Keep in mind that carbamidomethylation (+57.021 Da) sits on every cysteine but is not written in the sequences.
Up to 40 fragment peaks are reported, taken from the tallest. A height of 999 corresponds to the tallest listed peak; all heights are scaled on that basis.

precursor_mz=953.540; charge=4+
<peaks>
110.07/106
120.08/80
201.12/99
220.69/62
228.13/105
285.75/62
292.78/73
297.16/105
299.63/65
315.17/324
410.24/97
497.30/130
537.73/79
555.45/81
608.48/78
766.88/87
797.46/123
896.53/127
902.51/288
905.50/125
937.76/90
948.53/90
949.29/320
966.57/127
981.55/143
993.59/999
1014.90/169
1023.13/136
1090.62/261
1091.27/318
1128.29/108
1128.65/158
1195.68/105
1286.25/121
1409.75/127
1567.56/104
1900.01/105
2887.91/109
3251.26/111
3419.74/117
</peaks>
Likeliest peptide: INSILDIVTKVENYYLKGYIVGAIHPVIQPVGQR as its M+1 isotope - 0.80 or INSILDIVTKVEN(+0.98)YYLKGYIVGAIHPVIQPVGQR - 0.10
Precursor neutral mass: 3810.131 Da (M+1 peak)
Matched peaks, taking the likeliest candidate:
  797.46 y7
  896.53 y8
  993.59 y9
  497.30 y9++
  902.51 y17++
  966.57 y18++
  981.55 y26+++
  1090.62 y29+++
  1128.29 y30+++
  228.13 b2
  315.17 b3
  297.16 b3-H2O
  410.24 b4-H2O
  201.12 internal SI
  110.07 imm. H

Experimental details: The sample was obtained from Homo sapiens. Proteolysis: trypsin. Peptides were fragmented with HCD.